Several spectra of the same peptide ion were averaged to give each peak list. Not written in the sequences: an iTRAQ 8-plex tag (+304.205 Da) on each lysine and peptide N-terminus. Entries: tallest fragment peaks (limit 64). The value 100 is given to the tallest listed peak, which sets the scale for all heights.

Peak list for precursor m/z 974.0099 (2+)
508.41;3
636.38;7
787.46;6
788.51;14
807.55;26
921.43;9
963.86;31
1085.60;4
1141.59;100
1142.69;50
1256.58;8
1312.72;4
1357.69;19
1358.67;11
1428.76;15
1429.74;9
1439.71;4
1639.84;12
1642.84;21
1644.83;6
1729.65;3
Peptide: TLATDGYDAVQIGYR
Confidence: 0.99
Mods: only the fixed ones
Source protein: Large ribosomal subunit protein uL3c (RPL3A, Q9SKX4)
Organism: Arabidopsis thaliana
Order not fixed by the main ion series: T1-L2, G6-Y7, D8-V10, I12-R15
Ions assigned:
| m/z | ion |
|---|---|
| 508.41 | y4+ |
| 636.38 | y5+ |
| 788.51 | b5-H2O+ |
| 921.43 | y8+ |
| 1141.59 | y10+ |
| 1142.69 | y10+ M+1 |
| 1256.58 | y11+ |
| 1357.69 | y12+ |
| 1358.67 | y12+ M+1 |
| 1428.76 | y13+ |
| 1429.74 | y13+ M+1 |
| 1439.71 | b11+ |

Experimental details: The sample was obtained from Arabidopsis thaliana. Peptides were fragmented with CID. The fragment scans are low resolution (about ±0.5 m/z).